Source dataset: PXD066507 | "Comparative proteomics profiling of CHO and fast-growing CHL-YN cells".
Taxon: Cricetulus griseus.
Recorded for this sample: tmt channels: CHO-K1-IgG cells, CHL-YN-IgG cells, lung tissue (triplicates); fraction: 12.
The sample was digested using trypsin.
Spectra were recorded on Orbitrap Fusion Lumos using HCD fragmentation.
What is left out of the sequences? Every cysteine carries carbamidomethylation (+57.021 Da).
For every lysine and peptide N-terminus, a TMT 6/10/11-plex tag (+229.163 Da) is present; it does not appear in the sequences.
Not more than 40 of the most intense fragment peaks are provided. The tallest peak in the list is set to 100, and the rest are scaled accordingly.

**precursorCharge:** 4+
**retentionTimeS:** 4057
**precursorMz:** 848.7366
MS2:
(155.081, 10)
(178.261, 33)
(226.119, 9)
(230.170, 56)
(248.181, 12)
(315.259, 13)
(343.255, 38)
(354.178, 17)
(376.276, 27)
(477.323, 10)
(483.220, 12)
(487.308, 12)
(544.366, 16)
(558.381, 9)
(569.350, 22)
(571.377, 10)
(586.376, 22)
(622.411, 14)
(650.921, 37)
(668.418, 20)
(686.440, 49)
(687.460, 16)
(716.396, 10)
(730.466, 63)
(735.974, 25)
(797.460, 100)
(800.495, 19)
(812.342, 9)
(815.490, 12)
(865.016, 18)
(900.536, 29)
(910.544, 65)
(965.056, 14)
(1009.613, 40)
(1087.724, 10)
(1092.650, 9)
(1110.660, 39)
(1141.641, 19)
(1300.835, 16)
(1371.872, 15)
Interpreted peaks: 376.276 (y1), 730.466 (y5), 1087.724 (y6), 544.366 (y6(2+)), 622.411 (y8(2+)), 1300.835 (y9), 650.921 (y9(2+)), 1371.872 (y10), 686.440 (y10(2+)), 735.974 (y11(2+)), 800.495 (y12(2+)), 865.016 (y13(2+)), 900.536 (y14(2+)), 965.056 (y15(2+)), 1141.641 (y19(2+)), 343.255 (b1), 569.350 (b3), 668.418 (b4), 797.460 (b5), 910.544 (b6), 1009.613 (b7), 1110.660 (b8), 1092.650 (b8-H2O), 315.259 (a1), 155.081 (int PG), 226.119 (int PGA), 354.178 (int PGAQ), 483.220 (int PGAQE), 571.377 (int GGVK), 230.170 (cleaved tag)
Rank 1: IPEVELVTPGAQEAEEVAGGVKPSGLK
Est. probability: 99%
Mods: only the fixed ones
Elemental formula: C143[13C]12H258N33[15N]3O47
Calculated mass: 3390.9219 Da
Precursor mass error: -1.3 ppm
Matched intensity: 85%
Bond coverage: 18 of 26
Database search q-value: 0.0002